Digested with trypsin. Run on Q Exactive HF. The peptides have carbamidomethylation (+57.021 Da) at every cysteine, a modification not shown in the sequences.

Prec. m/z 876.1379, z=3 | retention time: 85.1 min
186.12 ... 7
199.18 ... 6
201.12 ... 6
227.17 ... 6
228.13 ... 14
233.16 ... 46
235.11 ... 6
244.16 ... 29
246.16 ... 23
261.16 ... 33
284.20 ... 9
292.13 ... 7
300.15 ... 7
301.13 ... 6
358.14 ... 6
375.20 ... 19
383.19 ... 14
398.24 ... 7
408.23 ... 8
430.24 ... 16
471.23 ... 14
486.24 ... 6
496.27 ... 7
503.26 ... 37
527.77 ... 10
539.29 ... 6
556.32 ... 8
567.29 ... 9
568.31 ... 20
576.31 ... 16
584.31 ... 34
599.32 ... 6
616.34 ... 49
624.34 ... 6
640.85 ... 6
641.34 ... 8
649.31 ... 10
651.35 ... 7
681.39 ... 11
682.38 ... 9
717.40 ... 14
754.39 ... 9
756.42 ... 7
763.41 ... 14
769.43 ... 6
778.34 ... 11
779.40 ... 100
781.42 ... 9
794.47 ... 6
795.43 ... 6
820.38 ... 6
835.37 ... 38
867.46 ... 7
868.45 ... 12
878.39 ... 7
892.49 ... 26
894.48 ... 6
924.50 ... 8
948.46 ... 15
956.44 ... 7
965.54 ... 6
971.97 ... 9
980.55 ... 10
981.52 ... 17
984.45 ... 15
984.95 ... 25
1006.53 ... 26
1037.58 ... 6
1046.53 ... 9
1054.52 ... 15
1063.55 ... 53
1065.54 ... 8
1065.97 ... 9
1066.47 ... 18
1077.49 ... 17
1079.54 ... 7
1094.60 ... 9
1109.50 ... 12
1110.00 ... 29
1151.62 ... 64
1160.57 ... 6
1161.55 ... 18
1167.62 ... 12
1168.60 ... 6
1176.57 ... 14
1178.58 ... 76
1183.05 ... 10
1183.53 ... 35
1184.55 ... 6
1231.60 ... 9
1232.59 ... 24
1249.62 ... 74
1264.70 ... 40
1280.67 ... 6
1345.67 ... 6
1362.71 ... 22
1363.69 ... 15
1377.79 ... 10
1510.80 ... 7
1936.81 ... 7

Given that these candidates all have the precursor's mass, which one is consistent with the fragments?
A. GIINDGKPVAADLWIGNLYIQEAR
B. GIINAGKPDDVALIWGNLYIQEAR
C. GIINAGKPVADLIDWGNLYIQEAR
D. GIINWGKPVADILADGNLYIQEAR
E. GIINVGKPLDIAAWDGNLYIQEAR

D fits best. Count of matched b and y ions: 17 for A, 17 for B, 13 for C, 21 for D and 13 for E.

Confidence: 99%
What each peak is:
246.16,y_2
375.20,y_3
503.26,y_4
616.34,y_5
779.40,y_6
892.49,y_7
1006.53,y_8
1063.55,y_9
1178.58,y_10
1249.62,y_11
1362.71,y_12
284.20,b_3
398.24,b_4
584.31,b_5
641.34,b_6
769.43,b_7
1151.62,b_11
576.31,b_11 2+
1264.70,b_12
1377.79,b_13
924.50,b_18 2+
599.32,y_5-NH3
1160.57,y_10-H2O
1161.55,y_10-NH3
1231.60,y_11-H2O
1232.59,y_11-NH3
1345.67,y_12-NH3
567.29,b_5-NH3
624.34,b_12-NH3 2+
556.32,a_5
186.12,int GK
199.18,int II-CO
227.17,int II
228.13,int IN
300.15,int ADI
301.13,int NW
383.19,int PVAD
496.27,int PVADI